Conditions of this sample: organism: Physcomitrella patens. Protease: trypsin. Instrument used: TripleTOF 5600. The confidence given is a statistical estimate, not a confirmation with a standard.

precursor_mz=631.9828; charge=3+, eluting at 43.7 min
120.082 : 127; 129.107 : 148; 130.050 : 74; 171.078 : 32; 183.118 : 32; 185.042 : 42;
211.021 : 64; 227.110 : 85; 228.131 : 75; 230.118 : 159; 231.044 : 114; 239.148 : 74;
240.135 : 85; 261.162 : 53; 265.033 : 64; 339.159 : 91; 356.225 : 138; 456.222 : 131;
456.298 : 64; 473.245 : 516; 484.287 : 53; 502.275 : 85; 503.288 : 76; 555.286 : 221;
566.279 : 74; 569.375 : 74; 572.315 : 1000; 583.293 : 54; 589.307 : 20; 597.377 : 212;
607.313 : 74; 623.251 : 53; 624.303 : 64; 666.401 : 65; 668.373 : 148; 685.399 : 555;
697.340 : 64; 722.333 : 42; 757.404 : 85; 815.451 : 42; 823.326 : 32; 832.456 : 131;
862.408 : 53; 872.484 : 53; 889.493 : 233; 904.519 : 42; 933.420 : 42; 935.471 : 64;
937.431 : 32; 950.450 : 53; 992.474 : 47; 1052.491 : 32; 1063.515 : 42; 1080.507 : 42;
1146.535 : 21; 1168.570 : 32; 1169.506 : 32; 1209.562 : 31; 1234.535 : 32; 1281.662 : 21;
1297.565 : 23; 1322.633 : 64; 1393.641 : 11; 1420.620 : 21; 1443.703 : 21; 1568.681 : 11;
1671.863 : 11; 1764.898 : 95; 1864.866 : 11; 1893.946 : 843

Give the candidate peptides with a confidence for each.
KQVQIC[+305.0682]GFLVSRPN (confidence 90%)

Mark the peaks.
120.082 = Imm-F, 239.148 = b2-H2O, 240.135 = b2-NH3, 356.225 = b3, 456.222 = y4-NH3, 473.245 = y4, 484.287 = b4, 555.286 = y5-NH3, 569.375 = a5, 572.315 = y5, 597.377 = b5, 668.373 = y6-NH3, 685.399 = y6, 815.451 = y7-NH3, 832.456 = y7, 889.493 = y8, 1209.562 = b8, 1297.565 = y9, 1322.633 = b9, 1393.641 = y10-NH3

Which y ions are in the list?
y4, y5, y6, y7, y8 and y9.

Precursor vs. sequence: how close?
The theoretical value, m/z 631.9818, yields a relative error of +1.5 ppm.

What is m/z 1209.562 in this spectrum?
The ion observed at m/z 1209.562 is b8. It represents the first 8 residues (KQVQICGF), charge 1+.